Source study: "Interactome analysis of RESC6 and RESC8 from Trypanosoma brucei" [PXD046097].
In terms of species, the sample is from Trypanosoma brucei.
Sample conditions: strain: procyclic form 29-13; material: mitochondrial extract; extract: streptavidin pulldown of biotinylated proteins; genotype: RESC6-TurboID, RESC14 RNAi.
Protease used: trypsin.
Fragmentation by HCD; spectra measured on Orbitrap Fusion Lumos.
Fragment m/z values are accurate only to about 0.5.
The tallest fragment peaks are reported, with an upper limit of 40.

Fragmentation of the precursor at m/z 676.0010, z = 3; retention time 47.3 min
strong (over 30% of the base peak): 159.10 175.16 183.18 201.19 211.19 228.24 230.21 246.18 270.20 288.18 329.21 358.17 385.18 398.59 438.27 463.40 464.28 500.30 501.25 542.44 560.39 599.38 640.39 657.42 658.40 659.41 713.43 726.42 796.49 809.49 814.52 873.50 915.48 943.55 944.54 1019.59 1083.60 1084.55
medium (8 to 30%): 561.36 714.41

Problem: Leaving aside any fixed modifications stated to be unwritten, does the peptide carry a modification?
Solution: Yes, specifically oxidation on M11.

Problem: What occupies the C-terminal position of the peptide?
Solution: K, that is, lysine.

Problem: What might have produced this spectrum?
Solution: RLDDVNTEPLM[Oxidation]YVETSK - 99%

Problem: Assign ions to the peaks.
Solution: 464.28 = y4; 726.42 = y6; 873.50 = y7; 1083.60 = y9; 542.44 = y9^2; 657.42 = y11^2; 270.20 = b2; 385.18 = b3; 500.30 = b4; 599.38 = b5; 713.43 = b6; 814.52 = b7; 943.55 = b8; 796.49 = b7-H2O; 501.25 = b4 iso1; 944.54 = b8 iso1; 1084.55 = y9 iso1